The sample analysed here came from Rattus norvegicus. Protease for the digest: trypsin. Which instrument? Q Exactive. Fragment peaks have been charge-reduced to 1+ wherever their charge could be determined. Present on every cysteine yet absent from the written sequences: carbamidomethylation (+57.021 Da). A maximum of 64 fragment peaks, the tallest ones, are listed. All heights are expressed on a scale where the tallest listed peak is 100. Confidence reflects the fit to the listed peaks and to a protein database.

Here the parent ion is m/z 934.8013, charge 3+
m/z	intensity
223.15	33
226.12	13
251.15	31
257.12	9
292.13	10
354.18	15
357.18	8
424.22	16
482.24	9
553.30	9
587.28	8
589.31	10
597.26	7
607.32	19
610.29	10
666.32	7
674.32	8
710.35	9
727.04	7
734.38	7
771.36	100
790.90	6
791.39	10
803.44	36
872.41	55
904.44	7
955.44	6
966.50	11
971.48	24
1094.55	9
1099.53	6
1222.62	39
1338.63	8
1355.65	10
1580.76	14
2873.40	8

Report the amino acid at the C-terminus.
It is lysine (K).

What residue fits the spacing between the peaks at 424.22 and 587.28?
The gap is 163.06, which matches tyrosine (Y), residue mass 163.06.

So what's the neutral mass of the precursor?
The value is 2801.382 Da, the product of (m/z − 1.00728) and 3.

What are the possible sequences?
HIPTSAPVYQQPQQQQVTPSYGGYK
Match confidence: near certain, 99%

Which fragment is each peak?
a2: 223.15
internal-QP: 226.12
b2: 251.15
internal-QQ: 257.12
internal-YQ: 292.13
internal-QQP: 354.18
internal-PTSA: 357.18
y4: 424.22
internal-QQPQ: 482.24
internal-PTSAPV: 553.30
y5: 587.28
b6-H2O: 589.31
b6: 607.32
internal-PQQQQ: 610.29
y6: 674.32
y7: 771.36
b8: 803.44
y8: 872.41
b9: 966.50
y9: 971.48
b10: 1094.55
y10: 1099.53
b11: 1222.62
y12-NH3: 1338.63
y12: 1355.65
y14: 1580.76